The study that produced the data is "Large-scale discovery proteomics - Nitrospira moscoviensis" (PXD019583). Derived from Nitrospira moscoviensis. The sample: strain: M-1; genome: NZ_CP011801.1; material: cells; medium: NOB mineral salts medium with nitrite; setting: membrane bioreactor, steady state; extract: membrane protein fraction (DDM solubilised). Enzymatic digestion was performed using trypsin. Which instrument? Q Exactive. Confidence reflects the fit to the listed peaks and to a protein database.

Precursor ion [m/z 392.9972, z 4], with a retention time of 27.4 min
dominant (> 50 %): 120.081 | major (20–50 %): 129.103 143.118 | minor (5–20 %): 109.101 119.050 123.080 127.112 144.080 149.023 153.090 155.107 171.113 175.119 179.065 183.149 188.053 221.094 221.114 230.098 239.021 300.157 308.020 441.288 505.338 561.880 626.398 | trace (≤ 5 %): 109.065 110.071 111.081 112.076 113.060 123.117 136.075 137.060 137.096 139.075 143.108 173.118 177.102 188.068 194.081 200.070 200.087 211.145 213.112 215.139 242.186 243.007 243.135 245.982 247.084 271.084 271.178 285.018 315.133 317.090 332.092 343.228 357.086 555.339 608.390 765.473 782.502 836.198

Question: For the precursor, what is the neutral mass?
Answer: 1567.960 Da, where the mass equals 4 times (m/z − 1.00728).

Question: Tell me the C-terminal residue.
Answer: R (arginine).

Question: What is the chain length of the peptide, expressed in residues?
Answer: Its length is 13 residues.

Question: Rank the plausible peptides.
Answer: FGLELKVPLLQRR [99%]

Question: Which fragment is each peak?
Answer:
| m/z | ion |
|---|---|
| 175.119 | y1 |
| 343.228 | y5(2+) |
| 782.502 | y6 |
| 441.288 | y7(2+) |
| 505.338 | y8(2+) |
| 561.880 | y9(2+) |
| 626.398 | y10(2+) |
| 555.339 | y4-NH3 |
| 765.473 | y6-NH3 |
| 177.102 | a2 |
| 300.157 | internal GLE |
| 608.390 | internal PLLQR |
| 120.081 | imm F |

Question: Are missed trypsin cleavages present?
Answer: 2; cleavage was missed after K6 and R12.

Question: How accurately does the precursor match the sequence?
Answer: The computed m/z is 392.9963; the error is therefore +2.2 ppm.

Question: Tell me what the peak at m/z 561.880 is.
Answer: The peak at m/z 561.880 is y9(2+): the last 9 residues (LKVPLLQRR), charge 2+.